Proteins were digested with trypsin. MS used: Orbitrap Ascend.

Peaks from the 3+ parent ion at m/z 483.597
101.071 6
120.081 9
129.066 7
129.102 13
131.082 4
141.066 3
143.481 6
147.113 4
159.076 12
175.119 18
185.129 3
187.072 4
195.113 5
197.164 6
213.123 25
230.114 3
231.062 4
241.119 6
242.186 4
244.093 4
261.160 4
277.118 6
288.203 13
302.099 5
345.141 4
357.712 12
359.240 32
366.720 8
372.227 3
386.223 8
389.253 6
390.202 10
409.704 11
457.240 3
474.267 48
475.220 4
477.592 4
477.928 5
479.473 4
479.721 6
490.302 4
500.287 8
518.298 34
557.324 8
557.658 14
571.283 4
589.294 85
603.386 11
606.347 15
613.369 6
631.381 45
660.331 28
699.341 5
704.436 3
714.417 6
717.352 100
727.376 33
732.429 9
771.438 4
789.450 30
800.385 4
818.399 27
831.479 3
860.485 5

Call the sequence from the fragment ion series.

Precursor m/z = 483.597, charge = 3+, neutral mass = 1447.769 Da.

The y-ion series, read from the C-terminus, with a start of 19.018 (water plus a proton):
y1 175.119: +156.101 = R
y2 288.203: +113.084 = L/I
y3 359.240: +71.037 = A
y4 474.267: +115.027 = D
y5 589.294: +115.027 = D
y6 660.331: +71.037 = A
y7 717.352: +57.021 = G
y8 818.399: +101.047 = T
From: last y ion; to: whole peptide (MH+); difference: 630.38 = an unresolved gap

Take a proton (1.007) as the start and read the b series from the N-terminus:
b2 242.186: +241.179 = maybe K + L/I; order not shown
b3 389.253: +147.067 = F
b4 518.298: +129.045 = E
b5 631.381: +113.083 = L/I
b6 732.429: +101.048 = T
b7 789.450: +57.021 = G
b8 860.485: +71.035 = A

These singly charged ions give only part of the sequence: [gap 241.179]FELTGADDALR. Leu and Ile weigh the same, so both are written L.

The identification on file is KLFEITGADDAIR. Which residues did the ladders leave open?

KL accounts for the 241.179 gap (calc. 241.179).
Its calculated mass is 1447.767 Da, and the precursor gives 1447.769.

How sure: very high
Ion assignments: int GA-CO (101.071), imm. F (120.081), int GA (129.066), int TG-CO (131.082), int TG-H2O (141.066), int TG (159.076), y1 (175.119), int AI (185.129), int AD (187.072), int TGA (230.114), int DD (231.062), b2 (242.186), int GAD (244.093), int LF (261.160), int FE (277.118), y2 (288.203), int ADD (302.099), int TGAD (345.141), b6-H2O++ (357.712), y3 (359.240), b6++ (366.720), b3-NH3 (372.227), b7-H2O++ (386.223), b3 (389.253), int LFE (390.202), y8++ (409.704), y4-NH3 (457.240), y4 (474.267), p-H2O+++ (477.592), p-H2O+++ isotope (477.928), a4 (490.302), b4-H2O (500.287), b4 (518.298), y5-H2O (571.283), y5 (589.294), a5 (603.386), b5-H2O (613.369), b5 (631.381), y6 (660.331), y7-H2O (699.341), a6 (704.436), b6-H2O (714.417), y7 (717.352), b6 (732.429), b7-H2O (771.438), b7 (789.450), y8-H2O (800.385), y8 (818.399), b8 (860.485)